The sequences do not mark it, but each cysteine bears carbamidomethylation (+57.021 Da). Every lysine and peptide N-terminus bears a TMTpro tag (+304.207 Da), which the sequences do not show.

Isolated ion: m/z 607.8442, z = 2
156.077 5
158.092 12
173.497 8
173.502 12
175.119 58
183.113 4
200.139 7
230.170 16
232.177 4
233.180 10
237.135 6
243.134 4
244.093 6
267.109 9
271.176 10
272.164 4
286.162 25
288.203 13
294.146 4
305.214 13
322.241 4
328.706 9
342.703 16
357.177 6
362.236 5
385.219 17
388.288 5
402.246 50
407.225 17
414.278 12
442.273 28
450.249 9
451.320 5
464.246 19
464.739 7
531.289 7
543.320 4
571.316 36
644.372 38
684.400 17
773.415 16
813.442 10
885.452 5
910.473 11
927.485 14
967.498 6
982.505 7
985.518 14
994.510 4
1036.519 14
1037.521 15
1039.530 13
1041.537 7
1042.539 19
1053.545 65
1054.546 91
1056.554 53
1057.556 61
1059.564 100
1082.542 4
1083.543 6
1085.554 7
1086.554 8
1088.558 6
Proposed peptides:
* HEIENLR [0.55]
* HELENLR [0.40]
Precursor neutral mass: 1213.674 Da
Ion assignments (top candidate): 175.119 -> y1; 288.203 -> y2; 402.246 -> y3; 531.289 -> y4; 644.372 -> y5; 773.415 -> y6; 442.273 -> b1; 571.316 -> b2; 684.400 -> b3; 813.442 -> b4; 407.225 -> b4²⁺; 927.485 -> b5; 464.246 -> b5²⁺; 158.092 -> y1-NH3; 271.176 -> y2-NH3; 385.219 -> y3-NH3; 414.278 -> a1; 543.320 -> a2; 357.177 -> int(IEN); 305.214 -> cleaved tag

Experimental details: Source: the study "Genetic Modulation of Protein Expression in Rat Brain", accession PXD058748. Sample species: Rattus norvegicus. Conditions of this sample: material: whole brain. Peptides were generated by digestion with trypsin. MS2 spectra: HCD, acquired on Orbitrap Fusion.